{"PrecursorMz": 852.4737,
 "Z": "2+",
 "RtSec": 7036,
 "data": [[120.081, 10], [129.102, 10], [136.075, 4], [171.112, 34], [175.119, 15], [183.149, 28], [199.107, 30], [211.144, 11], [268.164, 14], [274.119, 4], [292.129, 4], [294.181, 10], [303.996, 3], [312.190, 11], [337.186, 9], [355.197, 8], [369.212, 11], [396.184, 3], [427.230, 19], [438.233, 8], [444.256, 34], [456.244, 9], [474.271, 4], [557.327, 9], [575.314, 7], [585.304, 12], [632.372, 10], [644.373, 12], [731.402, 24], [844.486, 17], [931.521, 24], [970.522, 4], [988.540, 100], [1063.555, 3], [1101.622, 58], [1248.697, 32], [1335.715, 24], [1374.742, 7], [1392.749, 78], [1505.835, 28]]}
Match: TPIGSFLGSLSSLPATR - near certain, 99%
Modified residues: none
Molecular formula: C76H126N20O24
Calculated monoisotopic mass: 1702.9254 Da
Share of listed intensity explained: 92%
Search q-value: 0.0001
Protein match: Acetyl-CoA acetyltransferase, mitochondrial (ACAT1, A0ABI7XE45)
Protein's organism: Felis catus
Peak annotations: 120.081 -> imm(F); 171.112 -> a2; 175.119 -> y1; 183.149 -> PI-28 internal; 199.107 -> b2; 211.144 -> PI internal; 268.164 -> PIG internal; 274.119 -> GSF-18 internal; 292.129 -> GSF internal; 294.181 -> b3-18; 312.190 -> b3; 355.197 -> PIGS internal; 369.212 -> b4; 427.230 -> y4-17; 438.233 -> b5-18; 444.256 -> y4; 456.244 -> b5; 585.304 -> b6-18; 644.373 -> y6; 731.402 -> y7; 844.486 -> y8; 931.521 -> y9; 970.522 -> y10-18; 988.540 -> y10; 1101.622 -> y11; 1248.697 -> y12; 1335.715 -> y13; 1374.742 -> y14-18; 1392.749 -> y14; 1505.835 -> y15

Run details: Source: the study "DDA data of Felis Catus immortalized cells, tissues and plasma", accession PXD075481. The sample is from Felis catus. The sample: material: brain tissue; health: healthy. The protein sample was treated with trypsin for digestion. Acquisition: HCD on Q Exactive HF.